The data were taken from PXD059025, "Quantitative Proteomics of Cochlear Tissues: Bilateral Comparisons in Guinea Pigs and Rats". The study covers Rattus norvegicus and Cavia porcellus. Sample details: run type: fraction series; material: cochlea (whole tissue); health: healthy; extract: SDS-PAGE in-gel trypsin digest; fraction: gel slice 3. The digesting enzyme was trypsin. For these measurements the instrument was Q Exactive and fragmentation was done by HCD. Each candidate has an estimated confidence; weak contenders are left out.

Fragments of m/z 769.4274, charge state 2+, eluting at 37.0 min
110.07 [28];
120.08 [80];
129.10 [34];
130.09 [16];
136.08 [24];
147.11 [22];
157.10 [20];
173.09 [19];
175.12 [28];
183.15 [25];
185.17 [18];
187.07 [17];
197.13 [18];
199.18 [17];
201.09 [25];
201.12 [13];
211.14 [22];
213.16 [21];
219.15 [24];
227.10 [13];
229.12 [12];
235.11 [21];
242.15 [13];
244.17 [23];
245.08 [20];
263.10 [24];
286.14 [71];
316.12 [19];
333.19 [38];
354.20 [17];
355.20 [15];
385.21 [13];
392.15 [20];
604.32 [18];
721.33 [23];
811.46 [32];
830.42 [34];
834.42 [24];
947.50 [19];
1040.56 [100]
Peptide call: VGEVLPLPEANFPR (99%)
Mods: none; Calculated mass: 1536.8300 Da; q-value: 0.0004; Protein's organism: Cavia porcellus; Neutral mass: 1536.840 Da
Peak identities:
110.07 [28] (?);
120.08 [80] (imm(F));
129.10 [34] (a2);
130.09 [16] (?);
136.08 [24] (?);
147.11 [22] (?);
157.10 [20] (b2);
173.09 [19] (?);
175.12 [28] (y1);
183.15 [25] (?);
185.17 [18] (?);
187.07 [17] (?);
197.13 [18] (?);
199.18 [17] (?);
201.09 [25] (?);
201.12 [13] (?);
211.14 [22] (?);
213.16 [21] (?);
219.15 [24] (?);
227.10 [13] (?);
229.12 [12] (?);
235.11 [21] (?);
242.15 [13] (?);
244.17 [23] (?);
245.08 [20] (?);
263.10 [24] (?);
286.14 [71] (b3);
316.12 [19] (?);
333.19 [38] (?);
354.20 [17] (?);
355.20 [15] (?);
385.21 [13] (b4);
392.15 [20] (?);
604.32 [18] (y5);
721.33 [23] (?);
811.46 [32] (?);
830.42 [34] (y7);
834.42 [24] (?);
947.50 [19] (?);
1040.56 [100] (y9)